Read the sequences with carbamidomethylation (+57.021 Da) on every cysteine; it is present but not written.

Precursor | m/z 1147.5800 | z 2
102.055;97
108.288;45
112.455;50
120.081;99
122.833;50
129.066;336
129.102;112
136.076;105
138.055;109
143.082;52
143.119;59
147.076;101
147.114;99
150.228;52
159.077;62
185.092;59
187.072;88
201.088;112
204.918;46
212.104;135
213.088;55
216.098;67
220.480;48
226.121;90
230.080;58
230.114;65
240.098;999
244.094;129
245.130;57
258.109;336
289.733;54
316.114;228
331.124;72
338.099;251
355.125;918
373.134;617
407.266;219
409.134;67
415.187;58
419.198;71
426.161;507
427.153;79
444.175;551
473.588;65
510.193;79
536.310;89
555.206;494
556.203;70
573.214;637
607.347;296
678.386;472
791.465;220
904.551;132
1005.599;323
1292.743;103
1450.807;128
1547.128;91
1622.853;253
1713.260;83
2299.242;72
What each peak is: a1 (102.06); immonium F (120.08); y1-H2O (129.10); AA internal (143.08); y1 (147.11); GT internal (159.08); DA internal (187.07); AE internal (201.09); QD-CO internal (216.10); GDG internal (230.08); a2 (230.11); b2-H2O (240.10); QD internal (244.09); b2 (258.11); DAE internal (316.11); GDGT internal (331.12); b3-H2O (355.13); b3 (373.13); y3 (407.27); b4-H2O (426.16); b4-NH3 (427.15); b4 (444.18); y4 (536.31); b5-H2O (555.21); b5 (573.21); y5 (607.35); y6 (678.39); y7 (791.47); y8 (904.55); y9 (1005.60); y12 (1292.74); y14 (1450.81); y16 (1622.85)
Likeliest peptide: (+42.01)-SQDAEVGDGTTSVTLLAAEFLK [probable, 90%]
Mods: acetylation on the N-terminus
Error: +5.6 ppm
Matched intensity: 79%
Cleavages seen: 15 of 21
From protein: T-complex protein 1 subunit eta (CCT7, Q99832)
Residues: 85-106
Protein's organism: Homo sapiens

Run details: Sample source (organism): Homo sapiens. Experimental condition: material: ejaculated spermatozoa. The protease here was trypsin. Fragmentation = HCD.